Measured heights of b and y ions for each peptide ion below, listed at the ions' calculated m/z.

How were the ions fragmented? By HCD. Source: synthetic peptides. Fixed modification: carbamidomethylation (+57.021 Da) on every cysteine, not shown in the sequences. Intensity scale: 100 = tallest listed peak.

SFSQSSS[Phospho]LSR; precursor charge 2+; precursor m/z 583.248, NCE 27
175.119 : 15 <y1>
235.108 : 52 <b2>
262.151 : 13 <y2>
322.140 : 13 <b3>
375.235 : 5 <y3>
422.682 : 5 <y7 2+>
466.198 : 26 <y8 2+>
539.732 : 7 <y9 2+>
542.233 : 8 <y4>
629.265 : 15 <y5>
716.297 : 68 <y6>
844.356 : 4 <y7>
931.388 : 100 <y8>

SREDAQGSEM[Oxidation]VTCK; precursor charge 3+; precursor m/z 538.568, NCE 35
147.113 : 18 <y1>
244.140 : 6 <b2>
244.609 : 4 <b4 2+>
280.127 : 16 <b5 2+>
307.143 : 54 <y2>
327.651 : 6 <y5 2+>
344.156 : 7 <b6 2+>
372.667 : 6 <b7 2+>
373.183 : 6 <b3>
408.191 : 86 <y3>
416.183 : 1 <b8 2+>
435.688 : 2 <y7 2+>
464.199 : 1 <y8 2+>
488.210 : 100 <b4>
507.260 : 51 <y4>
554.222 : 1 <b10 2+>
559.247 : 100 <b5>
654.295 : 45 <y5>
687.306 : 51 <b6>
744.327 : 36 <b7>
783.338 : 23 <y6>
831.359 : 11 <b8>
870.370 : 13 <y7>
927.391 : 35 <y8>
960.402 : 17 <b9>
1107.437 : 5 <b10>

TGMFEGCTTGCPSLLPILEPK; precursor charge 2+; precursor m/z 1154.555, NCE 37
147.113 : 15 <y1>
159.076 : 12 <b2>
244.166 : 95 <y2>
290.117 : 36 <b3>
373.208 : 6 <y3>
437.185 : 11 <b4>
486.292 : 19 <y4>
566.228 : 6 <b5>
599.376 : 4 <y5>
623.249 : 4 <b6>
696.429 : 100 <y6>
783.280 : 2 <b7>
809.513 : 15 <y7>
922.597 : 3 <y8>
1009.629 : 2 <y9>
1106.682 : 24 <y10>
1266.713 : 3 <y11>
1323.734 : 5 <y12>
1424.782 : 4 <y13>
1525.829 : 3 <y14>

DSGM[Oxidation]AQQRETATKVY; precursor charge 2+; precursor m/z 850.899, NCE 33
182.081 : 19 <y1>
203.066 : 10 <b2>
260.088 : 31 <b3>
281.150 : 35 <y2>
407.123 : 42 <b4>
409.245 : 50 <y3>
445.693 : 4 <b8 2+>
478.160 : 17 <b5>
510.214 : 6 <b9 2+>
510.292 : 15 <y4>
560.738 : 15 <b10 2+>
581.329 : 6 <y5>
596.257 : 11 <b11 2+>
606.219 : 7 <b6>
612.323 : 7 <y10 2+>
646.780 : 14 <b12 2+>
682.377 : 4 <y6>
710.828 : 18 <b13 2+>
721.359 : 1 <y12 2+>
734.277 : 4 <b7>
749.870 : 1 <y13 2+>
760.362 : 100 <b14 2+>
793.386 : 7 <y14 2+>
811.420 : 3 <y7>
890.378 : 10 <b8>
967.521 : 7 <y8>
1019.421 : 11 <b9>
1095.579 : 8 <y9>
1120.469 : 17 <b10>
1191.506 : 43 <b11>
1223.638 : 4 <y10>
1292.554 : 47 <b12>
1420.649 : 4 <b13>

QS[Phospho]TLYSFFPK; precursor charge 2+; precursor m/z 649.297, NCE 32
147.113 : 15 <y1>
244.166 : 100 <y2>
296.064 : 4 <b2>
391.234 : 26 <y3>
397.112 : 2 <b3>
510.196 : 2 <b4>
538.302 : 9 <y4>
625.334 : 50 <y5>
788.398 : 68 <y6>
901.482 : 15 <y7>
1002.529 : 7 <y8>
1169.528 : 2 <y9>

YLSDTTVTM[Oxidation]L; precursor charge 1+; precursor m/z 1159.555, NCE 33
277.155 : 59 <b2>
279.137 : 64 <y2>
364.187 : 36 <b3>
380.185 : 100 <y3>
479.214 : 46 <b4>
580.261 : 27 <b5>
681.309 : 22 <b6>
780.377 : 7 <b7>
881.425 : 7 <b8>

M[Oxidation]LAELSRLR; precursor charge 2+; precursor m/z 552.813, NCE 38
175.119 : 100 <y1>
261.127 : 35 <b2>
288.203 : 15 <y2>
322.714 : 47 <y5 2+>
332.164 : 22 <b3>
387.235 : 7 <y6 2+>
422.754 : 36 <y7 2+>
444.304 : 4 <y3>
461.206 : 5 <b4>
479.296 : 46 <y8 2+>
531.336 : 17 <y4>
644.420 : 19 <y5>
773.463 : 20 <y6>
817.424 : 6 <b7>
844.500 : 54 <y7>
930.508 : 5 <b8>
957.584 : 5 <y8>

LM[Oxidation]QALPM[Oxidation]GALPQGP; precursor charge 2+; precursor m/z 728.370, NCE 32
116.071 : 18 <y1>
173.092 : 26 <y2>
261.127 : 11 <b2>
301.151 : 8 <y3>
389.185 : 14 <b3>
398.203 : 100 <y4>
460.222 : 30 <b4>
511.287 : 11 <y5>
573.307 : 20 <b5>
670.359 : 3 <b6>
817.395 : 2 <b7>
874.416 : 3 <b8>
883.434 : 24 <y9>
945.453 : 13 <b9>
996.518 : 1 <y10>
1058.537 : 12 <b10>
1340.670 : 1 <b13>

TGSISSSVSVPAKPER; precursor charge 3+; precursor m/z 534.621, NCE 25
159.076 : 17 <b2>
175.119 : 1 <y1>
246.108 : 16 <b3>
349.203 : 10 <y6 2+>
359.193 : 4 <b4>
398.737 : 2 <y7 2+>
401.214 : 4 <y3>
442.253 : 3 <y8 2+>
446.225 : 2 <b5>
491.788 : 4 <y9 2+>
535.304 : 14 <y10 2+>
578.820 : 23 <y11 2+>
622.336 : 100 <y12 2+>
678.878 : 25 <y13 2+>
697.399 : 25 <y6>
722.394 : 30 <y14 2+>
750.904 : 15 <y15 2+>
796.468 : 2 <y7>
883.500 : 5 <y8>

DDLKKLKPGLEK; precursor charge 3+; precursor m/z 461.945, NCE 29
147.113 : 34 <y1>
231.061 : 26 <b2>
272.160 : 92 <y5 2+>
276.155 : 7 <y2>
336.208 : 8 <y6 2+>
344.145 : 4 <b3>
357.213 : 1 <b6 2+>
389.239 : 3 <y3>
392.750 : 4 <y7 2+>
421.261 : 100 <b7 2+>
446.261 : 15 <y4>
456.797 : 27 <y8 2+>
469.787 : 5 <b8 2+>
472.240 : 1 <b4>
520.845 : 33 <y9 2+>
543.314 : 96 <y5>
554.840 : 10 <b10 2+>
577.387 : 36 <y10 2+>
600.335 : 9 <b5>
619.361 : 37 <b11 2+>
634.900 : 5 <y11 2+>
671.409 : 4 <y6>
713.419 : 15 <b6>
784.493 : 4 <y7>
841.514 : 5 <b7>
912.588 : 4 <y8>

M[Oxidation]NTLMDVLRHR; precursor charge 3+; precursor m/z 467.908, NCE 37
175.119 : 100 <y1>
262.086 : 12 <b2>
291.185 : 4 <y4 2+>
312.178 : 18 <y2>
340.719 : 89 <y5 2+>
363.133 : 3 <b3>
398.233 : 25 <y6 2+>
463.753 : 76 <y7 2+>
520.295 : 57 <y8 2+>
570.819 : 36 <y9 2+>
581.363 : 2 <y4>
627.840 : 20 <y10 2+>
680.431 : 2 <y5>
795.458 : 4 <y6>
926.499 : 5 <y7>